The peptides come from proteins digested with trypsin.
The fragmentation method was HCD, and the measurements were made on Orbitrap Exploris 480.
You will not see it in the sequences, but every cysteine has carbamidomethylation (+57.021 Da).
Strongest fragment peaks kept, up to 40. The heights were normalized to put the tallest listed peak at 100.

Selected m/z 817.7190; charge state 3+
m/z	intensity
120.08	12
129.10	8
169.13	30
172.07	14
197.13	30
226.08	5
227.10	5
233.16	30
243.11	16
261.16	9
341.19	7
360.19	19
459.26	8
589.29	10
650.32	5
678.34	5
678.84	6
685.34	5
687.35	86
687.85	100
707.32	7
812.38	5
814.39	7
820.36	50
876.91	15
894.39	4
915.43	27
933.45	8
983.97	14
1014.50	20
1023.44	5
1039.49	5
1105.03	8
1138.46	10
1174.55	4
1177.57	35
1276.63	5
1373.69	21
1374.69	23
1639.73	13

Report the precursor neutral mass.
2450.135 Da, found by subtracting 1.00728 from the m/z and multiplying the difference by 3.

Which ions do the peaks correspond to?
ion	m/z
imm. F	120.08
b2+	172.07
b3-NH3+	226.08
b3+	243.11
y5+	650.32
y11++	707.32
y13++	820.36
y14++	876.91
y7+	894.39
y15++	933.45
y16++	983.97
y8+	1023.44
y17-NH3++	1039.49
y18++	1105.03
y9+	1138.46
y13+	1639.73

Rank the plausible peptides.
NGANQTLLPEFKDEEDQEFAR
Probability: 99%
Apparently also in the isolation window: FIPVYVTENMVGHK, 2+, precursor 817.42. Ions: b2+ 261.16, y3+ 341.19, y6+ 685.34, y7+ 814.39, y8+ 915.43, y9+ 1014.50, y10+ 1177.57, y11+ 1276.63, y12+ 1373.69